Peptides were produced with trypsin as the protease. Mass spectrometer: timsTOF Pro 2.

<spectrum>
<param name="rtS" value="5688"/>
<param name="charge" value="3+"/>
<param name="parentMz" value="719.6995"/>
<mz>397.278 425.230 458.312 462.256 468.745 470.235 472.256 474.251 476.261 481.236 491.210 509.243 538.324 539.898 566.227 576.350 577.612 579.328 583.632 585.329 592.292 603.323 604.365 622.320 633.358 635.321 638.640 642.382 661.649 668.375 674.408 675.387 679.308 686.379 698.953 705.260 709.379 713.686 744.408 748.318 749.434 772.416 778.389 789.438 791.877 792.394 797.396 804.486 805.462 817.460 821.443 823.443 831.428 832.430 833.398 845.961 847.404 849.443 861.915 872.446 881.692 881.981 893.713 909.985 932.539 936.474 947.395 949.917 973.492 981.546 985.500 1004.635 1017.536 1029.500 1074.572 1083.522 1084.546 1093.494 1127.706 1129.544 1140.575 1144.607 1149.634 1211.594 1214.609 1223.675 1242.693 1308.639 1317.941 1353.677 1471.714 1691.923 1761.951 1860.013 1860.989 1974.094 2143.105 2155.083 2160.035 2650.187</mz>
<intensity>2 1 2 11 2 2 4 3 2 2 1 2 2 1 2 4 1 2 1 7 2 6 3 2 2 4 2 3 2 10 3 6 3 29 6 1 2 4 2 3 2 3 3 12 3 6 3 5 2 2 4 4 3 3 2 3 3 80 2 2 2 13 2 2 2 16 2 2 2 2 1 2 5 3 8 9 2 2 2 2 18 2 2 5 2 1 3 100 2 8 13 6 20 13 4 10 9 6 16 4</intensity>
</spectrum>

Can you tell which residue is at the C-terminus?
Lysine, K.

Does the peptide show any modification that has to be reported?
Yes, the following: oxidation on M12.

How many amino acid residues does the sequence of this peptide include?
Peptide length = 19 residues.

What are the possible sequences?
VRTDITYPAGFM(ox)DVISIDK
Reliability: very strong
Not ruled out: nothing close

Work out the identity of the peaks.
425.230 b7++, 462.256 y4, 468.745 y8++, 472.256 b4, 585.329 b5, 668.375 b6-H2O, 674.408 y6, 686.379 b6, 713.686 prec-H2O+++, 772.416 y7-NH3, 789.438 y7, 791.877 b14++, 831.428 b7-H2O, 832.430 b7-NH3, 849.443 b7, 936.474 y8, 1017.536 b9, 1029.500 y18++, 1074.572 b10, 1083.522 y9, 1140.575 y10, 1211.594 y11, 1308.639 y12, 1471.714 y13

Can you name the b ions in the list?
b4, b5, b6, b7, b9, b10 and b14.

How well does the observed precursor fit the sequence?
The computed m/z is 719.7014; the error is therefore -2.6 ppm.

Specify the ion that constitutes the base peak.
You are looking at y12 at m/z 1308.639, which corresponds to the last 12 residues (PAGFMDVISIDK), charge 1+.